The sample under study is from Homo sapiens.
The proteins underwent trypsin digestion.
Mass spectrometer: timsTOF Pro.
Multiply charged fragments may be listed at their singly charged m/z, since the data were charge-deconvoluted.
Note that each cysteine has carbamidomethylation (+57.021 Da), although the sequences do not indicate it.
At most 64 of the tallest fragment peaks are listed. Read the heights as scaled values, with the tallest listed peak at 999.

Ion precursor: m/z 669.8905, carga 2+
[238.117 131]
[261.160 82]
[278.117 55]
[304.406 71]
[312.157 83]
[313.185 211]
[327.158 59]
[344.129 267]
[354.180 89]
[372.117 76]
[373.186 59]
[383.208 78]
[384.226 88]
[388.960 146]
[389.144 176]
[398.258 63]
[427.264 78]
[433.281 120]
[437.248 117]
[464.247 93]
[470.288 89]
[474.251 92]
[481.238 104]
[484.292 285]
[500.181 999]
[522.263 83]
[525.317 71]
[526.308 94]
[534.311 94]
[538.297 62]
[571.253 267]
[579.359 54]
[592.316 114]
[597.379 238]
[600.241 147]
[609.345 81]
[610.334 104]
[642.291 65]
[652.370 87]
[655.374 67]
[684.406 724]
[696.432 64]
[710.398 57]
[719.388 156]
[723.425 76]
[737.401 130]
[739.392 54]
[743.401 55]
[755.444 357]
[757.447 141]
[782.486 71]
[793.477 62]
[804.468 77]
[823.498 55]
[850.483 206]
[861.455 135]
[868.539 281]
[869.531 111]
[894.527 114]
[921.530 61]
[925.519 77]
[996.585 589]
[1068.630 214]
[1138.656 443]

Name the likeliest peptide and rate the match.
1. TVAAGALASLSHLK	secure, 99%

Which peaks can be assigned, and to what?
313.185 -> internal AGAL, 470.288 -> y9++, 484.292 -> y4, 525.317 -> y11-H2O++, 534.311 -> y11++, 579.359 -> y5-H2O, 597.379 -> y5, 655.374 -> b8, 684.406 -> y6, 755.444 -> y7, 868.539 -> y8, 996.585 -> y10, 1138.656 -> y12

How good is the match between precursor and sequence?
The calculated m/z is 669.8906, so the error is -0.2 ppm.

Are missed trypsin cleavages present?
No missed cleavages.

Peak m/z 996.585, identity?
m/z 996.585: y10, the last 10 residues (GALASLSHLK), charge 1+.

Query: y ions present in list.
y4, y5, y6, y7, y8, y9, y10, y11 and y12.